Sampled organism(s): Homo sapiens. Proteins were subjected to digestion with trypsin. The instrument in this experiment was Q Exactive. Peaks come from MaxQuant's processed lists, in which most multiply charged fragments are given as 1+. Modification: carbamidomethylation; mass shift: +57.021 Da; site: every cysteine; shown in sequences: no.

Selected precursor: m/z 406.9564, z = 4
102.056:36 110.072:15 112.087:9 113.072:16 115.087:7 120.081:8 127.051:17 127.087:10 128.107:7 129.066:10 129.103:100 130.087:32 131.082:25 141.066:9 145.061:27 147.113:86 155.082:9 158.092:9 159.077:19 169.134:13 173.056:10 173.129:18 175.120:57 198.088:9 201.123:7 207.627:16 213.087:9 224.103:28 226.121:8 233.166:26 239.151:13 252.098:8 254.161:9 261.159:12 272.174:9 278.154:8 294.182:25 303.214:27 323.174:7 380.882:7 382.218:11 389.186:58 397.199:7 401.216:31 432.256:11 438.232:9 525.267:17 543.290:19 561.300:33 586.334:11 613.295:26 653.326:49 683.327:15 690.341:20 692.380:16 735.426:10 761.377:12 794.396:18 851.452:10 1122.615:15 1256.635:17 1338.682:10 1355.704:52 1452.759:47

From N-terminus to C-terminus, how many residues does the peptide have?
Residue count: 14.

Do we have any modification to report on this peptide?
Nope.

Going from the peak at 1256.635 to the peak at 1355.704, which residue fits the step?
The step is 99.069; valine (V) has residue mass 99.068 and matches it.

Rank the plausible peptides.
DGPVRPQNAEEEKR 99%

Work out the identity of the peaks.
* 175.120 = y1
* 1355.704 = y11
* 1452.759 = y12
* 102.056 = Imm-E
* 561.300 = y4
* 303.214 = y2
* 145.061 = a2
* 690.341 = y5
* 543.290 = y4-H2O
* 1256.635 = y10
* 692.380 = internal PVRPQN
* 207.627 = y3-H2O^2+
* 761.377 = y6
* 432.256 = y3
* 382.218 = internal RPQ
* 173.056 = b2
* 1338.682 = y11-NH3
* 158.092 = y1-NH3
* 112.087 = Imm-R-NH3
* 252.098 = b3-H2O